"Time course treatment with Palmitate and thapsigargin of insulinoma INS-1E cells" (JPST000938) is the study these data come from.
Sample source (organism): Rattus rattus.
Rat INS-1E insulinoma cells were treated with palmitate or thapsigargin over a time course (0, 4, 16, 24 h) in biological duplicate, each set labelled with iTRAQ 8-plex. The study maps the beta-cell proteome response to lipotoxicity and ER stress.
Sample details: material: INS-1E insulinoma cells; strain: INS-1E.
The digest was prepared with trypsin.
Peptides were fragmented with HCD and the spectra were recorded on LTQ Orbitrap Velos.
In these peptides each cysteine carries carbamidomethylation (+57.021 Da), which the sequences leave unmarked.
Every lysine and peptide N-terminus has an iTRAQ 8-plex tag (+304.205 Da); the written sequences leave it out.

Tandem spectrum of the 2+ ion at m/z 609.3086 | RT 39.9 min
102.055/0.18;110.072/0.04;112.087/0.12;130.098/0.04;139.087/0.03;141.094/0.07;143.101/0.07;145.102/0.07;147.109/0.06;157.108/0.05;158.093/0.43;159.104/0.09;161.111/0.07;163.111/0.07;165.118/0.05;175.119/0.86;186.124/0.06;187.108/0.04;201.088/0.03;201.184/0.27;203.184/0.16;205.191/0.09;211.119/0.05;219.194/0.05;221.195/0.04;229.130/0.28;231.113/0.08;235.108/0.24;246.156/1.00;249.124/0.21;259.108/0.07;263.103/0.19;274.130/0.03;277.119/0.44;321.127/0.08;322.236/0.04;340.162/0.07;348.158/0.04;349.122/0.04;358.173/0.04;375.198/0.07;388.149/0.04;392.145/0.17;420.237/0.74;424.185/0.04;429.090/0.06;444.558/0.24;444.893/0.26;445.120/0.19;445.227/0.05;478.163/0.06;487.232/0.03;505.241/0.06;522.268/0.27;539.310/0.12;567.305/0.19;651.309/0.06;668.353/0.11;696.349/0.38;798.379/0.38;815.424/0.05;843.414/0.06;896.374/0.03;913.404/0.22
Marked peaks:
| m/z | ion |
|---|---|
| 175.119 | y1 +R |
| 246.156 | y2 +A |
| 375.198 | y3 +E |
| 522.268 | y4 +F |
| 651.309 | y5 +E |
| 798.379 | y6 +F |
| 420.237 | b1 +D |
| 567.305 | b2 +F |
| 696.349 | b3 +E |
| 843.414 | b4 +F |
| 157.108 | y1-H2O |
| 158.093 | y1-NH3 |
| 229.130 | y2-NH3 |
| 358.173 | y3-NH3 |
| 505.241 | y4-NH3 |
| 539.310 | a2 |
| 668.353 | a3 |
| 815.424 | a4 |
| 201.088 | EA internal |
| 249.124 | FE-CO internal |
| 259.108 | FE-H2O internal |
| 277.119 | FE internal |
| 348.158 | FEA internal |
| 424.185 | FEF internal |
| 102.055 | imm E |
| 112.087 | imm R-NH3 |
Candidate peptides: {"DFEFEAR": 0.99}
Chemical formula: C48[13C]7H80N13[15N]O17
Calculated mass: 1216.6031 Da
Precursor mass error: -0.4 ppm
Cleavages seen: 6 of 6
Stretches of unproven order: none